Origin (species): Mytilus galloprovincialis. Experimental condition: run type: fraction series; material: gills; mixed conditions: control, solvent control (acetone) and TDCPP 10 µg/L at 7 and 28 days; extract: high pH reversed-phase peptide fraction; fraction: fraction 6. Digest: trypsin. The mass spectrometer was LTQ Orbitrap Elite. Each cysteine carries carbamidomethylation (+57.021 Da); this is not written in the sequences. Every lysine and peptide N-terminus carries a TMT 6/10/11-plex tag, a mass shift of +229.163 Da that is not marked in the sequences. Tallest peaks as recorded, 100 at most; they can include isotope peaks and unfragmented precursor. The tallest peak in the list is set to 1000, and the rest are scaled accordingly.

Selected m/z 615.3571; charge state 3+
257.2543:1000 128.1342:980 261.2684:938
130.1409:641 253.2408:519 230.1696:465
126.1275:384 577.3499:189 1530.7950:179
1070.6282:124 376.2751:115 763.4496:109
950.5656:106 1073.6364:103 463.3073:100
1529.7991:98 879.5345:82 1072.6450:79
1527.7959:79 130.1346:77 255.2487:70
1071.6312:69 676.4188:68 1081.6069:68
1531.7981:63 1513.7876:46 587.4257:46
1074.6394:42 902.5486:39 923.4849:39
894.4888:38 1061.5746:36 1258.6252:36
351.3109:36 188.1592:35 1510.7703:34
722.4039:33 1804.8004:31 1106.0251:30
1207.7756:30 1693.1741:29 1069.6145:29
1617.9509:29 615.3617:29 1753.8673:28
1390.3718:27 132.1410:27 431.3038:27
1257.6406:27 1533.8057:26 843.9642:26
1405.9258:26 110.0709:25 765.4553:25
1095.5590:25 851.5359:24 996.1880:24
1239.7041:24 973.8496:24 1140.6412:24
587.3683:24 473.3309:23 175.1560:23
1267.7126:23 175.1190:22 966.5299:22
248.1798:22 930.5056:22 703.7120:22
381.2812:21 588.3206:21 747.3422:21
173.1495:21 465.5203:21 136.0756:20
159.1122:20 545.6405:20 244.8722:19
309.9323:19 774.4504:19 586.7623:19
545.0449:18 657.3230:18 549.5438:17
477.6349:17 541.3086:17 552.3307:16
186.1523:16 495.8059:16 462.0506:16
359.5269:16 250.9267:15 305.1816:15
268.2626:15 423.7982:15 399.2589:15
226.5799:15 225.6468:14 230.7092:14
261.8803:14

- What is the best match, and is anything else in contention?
    KYEAMSVNSK | very strong, 99%

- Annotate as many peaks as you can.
  376.2751: y1 | 463.3073: y2 | 577.3499: y3 | 676.4188: y4 | 763.4496: y5 | 894.4888: y6 | 1257.6406: y9 | 587.4257: b1 | 879.5345: b3 | 950.5656: b4 | 1081.6069: b5 | 541.3086: b5++ | 1267.7126: b7 | 851.5359: a3 | 136.0756: imm Y | 230.1696: intact tag | 126.1275: tag reporter | 128.1342: tag reporter | 130.1346: tag reporter | 130.1409: tag reporter

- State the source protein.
  Cysteine dioxygenase (MGAL_10B022145, A0A8B6HPZ2), residues 162 to 171.

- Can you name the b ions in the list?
  b1, b3, b4, b5 and b7.

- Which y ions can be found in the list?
  y1, y2, y3, y4, y5, y6 and y9.